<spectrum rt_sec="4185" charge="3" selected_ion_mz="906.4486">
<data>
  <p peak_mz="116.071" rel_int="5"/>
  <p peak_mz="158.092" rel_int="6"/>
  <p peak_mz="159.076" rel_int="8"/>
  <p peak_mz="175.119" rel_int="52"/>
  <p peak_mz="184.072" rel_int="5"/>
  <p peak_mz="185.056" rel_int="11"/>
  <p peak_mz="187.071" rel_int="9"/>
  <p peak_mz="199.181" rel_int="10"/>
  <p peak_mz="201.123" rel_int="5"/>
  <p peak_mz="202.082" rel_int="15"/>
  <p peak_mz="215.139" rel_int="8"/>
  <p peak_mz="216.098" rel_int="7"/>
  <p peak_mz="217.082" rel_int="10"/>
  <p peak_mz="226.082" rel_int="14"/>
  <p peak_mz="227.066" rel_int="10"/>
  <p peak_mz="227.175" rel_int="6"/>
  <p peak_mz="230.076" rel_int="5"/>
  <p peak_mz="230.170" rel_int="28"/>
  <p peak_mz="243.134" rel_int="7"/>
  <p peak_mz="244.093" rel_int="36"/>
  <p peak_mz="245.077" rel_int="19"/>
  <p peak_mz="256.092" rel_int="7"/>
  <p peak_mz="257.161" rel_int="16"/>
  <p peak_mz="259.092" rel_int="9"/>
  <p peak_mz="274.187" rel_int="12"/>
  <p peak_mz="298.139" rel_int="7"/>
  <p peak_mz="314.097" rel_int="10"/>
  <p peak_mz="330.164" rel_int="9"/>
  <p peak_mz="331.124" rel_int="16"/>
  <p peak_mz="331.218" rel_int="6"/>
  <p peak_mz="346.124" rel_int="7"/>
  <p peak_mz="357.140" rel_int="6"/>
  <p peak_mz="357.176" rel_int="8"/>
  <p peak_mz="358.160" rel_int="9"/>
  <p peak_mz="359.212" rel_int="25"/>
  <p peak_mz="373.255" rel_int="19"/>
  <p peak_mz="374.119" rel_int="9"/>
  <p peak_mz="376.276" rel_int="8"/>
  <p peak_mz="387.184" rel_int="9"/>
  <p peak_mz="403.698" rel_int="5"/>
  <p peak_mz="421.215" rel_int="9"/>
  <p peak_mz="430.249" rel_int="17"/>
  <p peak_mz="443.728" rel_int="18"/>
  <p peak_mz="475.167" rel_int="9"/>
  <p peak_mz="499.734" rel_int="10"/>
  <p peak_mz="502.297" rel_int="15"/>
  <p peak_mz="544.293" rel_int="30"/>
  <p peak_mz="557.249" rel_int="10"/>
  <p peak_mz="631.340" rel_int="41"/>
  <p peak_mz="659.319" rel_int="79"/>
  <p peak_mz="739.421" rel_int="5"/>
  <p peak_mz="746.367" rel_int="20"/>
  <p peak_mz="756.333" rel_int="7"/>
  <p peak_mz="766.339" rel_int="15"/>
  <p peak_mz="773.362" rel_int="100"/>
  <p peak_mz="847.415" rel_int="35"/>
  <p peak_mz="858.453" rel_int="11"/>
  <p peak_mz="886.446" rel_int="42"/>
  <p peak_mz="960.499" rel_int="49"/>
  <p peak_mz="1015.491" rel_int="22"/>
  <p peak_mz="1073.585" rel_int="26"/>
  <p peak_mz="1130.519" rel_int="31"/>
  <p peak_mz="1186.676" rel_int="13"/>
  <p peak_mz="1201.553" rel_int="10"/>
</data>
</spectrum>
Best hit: (tmt)-EANDNLEDASNELILTDEEVVR, 99%
Mods: a TMT 6/10/11-plex tag on the N-terminus | Formula: C110[13C]4H186N29[15N]O46 | Calculated monoisotopic mass: 2716.3242 Da | Mass error: -0.1 ppm | Bonds covered: 19 of 21 | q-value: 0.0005 | Protein: Prefoldin subunit 4 (KIW84_063926, A0A9D4WCY2) | Protein's organism: Pisum sativum | Stretches of unproven order: S10-E12
What each peak is: y1-NH3 at 158.09; AS internal at 159.08; y1 at 175.12; SN-H2O internal at 184.07; DA internal at 187.07; LI-CO internal at 199.18; SN internal at 202.08; LT internal at 215.14; NE-CO internal at 216.10; TD internal at 217.08; NE-H2O internal at 226.08; ED-H2O internal at 227.07; LI internal at 227.18; ND internal at 230.08; tag ion at 230.17; LE internal at 243.13; NE internal at 244.09; ED internal at 245.08; y2-NH3 at 257.16; EE internal at 259.09; y2 at 274.19; LTD internal at 330.16; SNE internal at 331.12; a1 at 331.22; TDE internal at 346.12; NLE internal at 357.18; LED internal at 358.16; b1 at 359.21; y3 at 373.26; DEE internal at 374.12; b2 at 430.25; TDEE internal at 475.17; y4 at 502.30; b3 at 544.29; y5 at 631.34; b4 at 659.32; y6 at 746.37; b5-NH3 at 756.33; b5 at 773.36; y7 at 847.42; a6 at 858.45; b6 at 886.45; y8 at 960.50; b7 at 1015.49; y9 at 1073.59; b8 at 1130.52; y10 at 1186.68; b9 at 1201.55

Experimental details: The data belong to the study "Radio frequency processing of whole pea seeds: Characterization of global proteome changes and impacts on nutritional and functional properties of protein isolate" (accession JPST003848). The sample was obtained from Lathyrus oleraceus subsp. oleraceus. Conditions of this sample: material: seed protein isolate. Digest: trypsin. MS/MS on Q Exactive, fragmentation by HCD.